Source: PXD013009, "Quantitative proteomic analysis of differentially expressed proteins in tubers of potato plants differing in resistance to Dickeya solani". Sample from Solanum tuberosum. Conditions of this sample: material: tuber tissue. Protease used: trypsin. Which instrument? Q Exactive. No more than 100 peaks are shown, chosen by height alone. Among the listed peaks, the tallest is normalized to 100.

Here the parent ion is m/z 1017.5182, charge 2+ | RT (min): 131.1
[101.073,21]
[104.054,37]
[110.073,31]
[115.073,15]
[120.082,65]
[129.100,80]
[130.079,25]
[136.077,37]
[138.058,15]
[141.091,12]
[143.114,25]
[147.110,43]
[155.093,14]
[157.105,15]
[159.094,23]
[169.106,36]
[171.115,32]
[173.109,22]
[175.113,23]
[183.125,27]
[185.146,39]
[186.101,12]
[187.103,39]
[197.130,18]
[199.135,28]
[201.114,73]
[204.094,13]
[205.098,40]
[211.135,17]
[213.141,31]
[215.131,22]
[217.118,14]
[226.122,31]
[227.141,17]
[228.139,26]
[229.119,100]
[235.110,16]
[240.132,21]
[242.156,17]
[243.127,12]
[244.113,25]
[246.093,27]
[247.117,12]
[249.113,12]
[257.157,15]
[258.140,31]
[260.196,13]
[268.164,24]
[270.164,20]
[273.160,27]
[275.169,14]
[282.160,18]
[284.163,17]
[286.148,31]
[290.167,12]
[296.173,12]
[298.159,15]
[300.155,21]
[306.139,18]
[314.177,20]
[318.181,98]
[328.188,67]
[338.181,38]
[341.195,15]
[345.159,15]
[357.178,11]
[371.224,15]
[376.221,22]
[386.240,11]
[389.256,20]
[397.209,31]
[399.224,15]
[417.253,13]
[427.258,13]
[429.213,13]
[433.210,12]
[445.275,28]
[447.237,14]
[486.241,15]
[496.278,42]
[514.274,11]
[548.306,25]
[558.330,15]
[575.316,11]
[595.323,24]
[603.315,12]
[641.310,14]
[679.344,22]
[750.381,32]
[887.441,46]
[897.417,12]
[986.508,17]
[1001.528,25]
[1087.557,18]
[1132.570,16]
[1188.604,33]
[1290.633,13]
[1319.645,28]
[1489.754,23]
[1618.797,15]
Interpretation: DLVVSVMSAMGEEQINAIK, probability 0.50; alternatively DLVVSVMSAMGEEQINALK, probability 0.50
The I/L forms fit the peaks equally well.
Neutral mass: 2033.022 Da
Annotation, assuming the first:
* 147.11 = y1
* 260.20 = y2
* 445.28 = y4
* 1001.53 = y9
* 1132.57 = y10
* 1290.63 = y12
* 229.12 = b2
* 328.19 = b3
* 427.26 = b4
* 496.28 = b5-H2O
* 104.05 = imm M
Probably mixed in: FGIVEGLMTTVHAMTATQK, 2+, precursor 1018.02. Ions: b2 205.10, b3 318.18, y3 376.22, b4 417.25, y5 548.31, b6 603.32, y6 679.34, y7 750.38, y8 887.44, y9 986.51, y10 1087.56, y11 1188.60, y12 1319.65, y14 1489.75, y15 1618.80